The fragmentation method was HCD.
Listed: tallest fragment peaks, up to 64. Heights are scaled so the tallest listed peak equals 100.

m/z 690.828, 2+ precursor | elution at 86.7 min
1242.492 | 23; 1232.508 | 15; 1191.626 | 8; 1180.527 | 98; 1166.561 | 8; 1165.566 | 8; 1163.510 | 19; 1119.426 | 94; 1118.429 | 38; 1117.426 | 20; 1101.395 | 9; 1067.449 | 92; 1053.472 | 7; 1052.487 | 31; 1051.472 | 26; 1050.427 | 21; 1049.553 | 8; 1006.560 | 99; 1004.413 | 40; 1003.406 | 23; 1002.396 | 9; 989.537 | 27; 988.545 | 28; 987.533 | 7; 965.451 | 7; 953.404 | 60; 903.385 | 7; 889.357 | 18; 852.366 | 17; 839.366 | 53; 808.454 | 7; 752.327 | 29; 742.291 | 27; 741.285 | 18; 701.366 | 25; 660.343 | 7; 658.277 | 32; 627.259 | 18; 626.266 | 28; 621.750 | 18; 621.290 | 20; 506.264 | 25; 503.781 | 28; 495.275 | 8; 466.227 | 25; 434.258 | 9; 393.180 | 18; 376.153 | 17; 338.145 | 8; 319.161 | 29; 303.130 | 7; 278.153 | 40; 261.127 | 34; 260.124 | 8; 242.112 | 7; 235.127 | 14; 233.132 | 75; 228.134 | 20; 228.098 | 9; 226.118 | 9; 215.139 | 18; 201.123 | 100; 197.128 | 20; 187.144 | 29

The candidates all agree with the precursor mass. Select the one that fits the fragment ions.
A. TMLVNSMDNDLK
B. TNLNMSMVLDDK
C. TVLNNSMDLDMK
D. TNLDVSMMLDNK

Which one? C, TVLNNSMDLDMK. Matched ions (b and y): 0 for A, 2 for B, 10 for C and 2 for D.

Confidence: almost certain
Assignments:
* 201.123 = b2
* 1180.527 = y10
* 1067.449 = y9
* 953.404 = y8
* 839.366 = y7
* 278.153 = y2
* 261.127 = y2-NH3
* 752.327 = y6
* 506.264 = y4
* 1050.427 = y9-NH3
* 621.290 = y5
* 1163.510 = y10-NH3
* 393.180 = y3
* 376.153 = y3-NH3
Likely interfering peptide: M(ox)LDNFDC(cam)FGDK (2+, m/z 689.28): y3 319.161, y4 466.227, y6 741.285, y8 1002.396, y9 1117.426